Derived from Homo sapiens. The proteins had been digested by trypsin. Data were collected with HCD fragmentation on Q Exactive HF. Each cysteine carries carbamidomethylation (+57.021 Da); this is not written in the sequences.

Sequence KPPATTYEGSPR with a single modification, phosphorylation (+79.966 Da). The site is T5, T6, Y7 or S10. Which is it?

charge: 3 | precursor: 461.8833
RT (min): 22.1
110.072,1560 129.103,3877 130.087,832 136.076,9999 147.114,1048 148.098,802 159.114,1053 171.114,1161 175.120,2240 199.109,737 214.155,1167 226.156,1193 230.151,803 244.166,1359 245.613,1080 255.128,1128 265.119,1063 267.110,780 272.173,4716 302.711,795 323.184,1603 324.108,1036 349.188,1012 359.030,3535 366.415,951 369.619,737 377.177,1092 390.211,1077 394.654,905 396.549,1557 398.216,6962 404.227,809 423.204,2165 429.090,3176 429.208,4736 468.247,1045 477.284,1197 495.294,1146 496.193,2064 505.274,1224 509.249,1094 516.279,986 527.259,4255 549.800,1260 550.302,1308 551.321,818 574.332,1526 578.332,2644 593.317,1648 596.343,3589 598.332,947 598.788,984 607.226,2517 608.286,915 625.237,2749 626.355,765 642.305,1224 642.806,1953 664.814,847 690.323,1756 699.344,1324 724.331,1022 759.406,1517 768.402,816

It is S10, and not Y7, that fits y4 at 496.193, y5 at 625.237 and b7 at 759.406. Compatible with y4 at 496.193, b6 at 596.343 and y5 at 625.237: S10. Not compatible: T6. Placement on S10 fits y4 at 496.193, b6 at 596.343 and y5 at 625.237; placement on T5 does not. The answer is S10, corresponding to KPPATTYEGS[Phospho]PR.

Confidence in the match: 99%
Peak labels: 175.120 (y1); 272.173 (y2); 496.193 (y4); 625.237 (y5); 394.654 (y6++); 226.156 (b2); 495.294 (b5); 596.343 (b6); 759.406 (b7); 398.216 (y4-H3PO4); 527.259 (y5-H3PO4); 607.226 (y5-H2O); 690.323 (y6-H3PO4); 477.284 (b5-H2O); 578.332 (b6-H2O); 265.119 (internal TY); 468.247 (internal PPATT); 136.076 (imm. Y)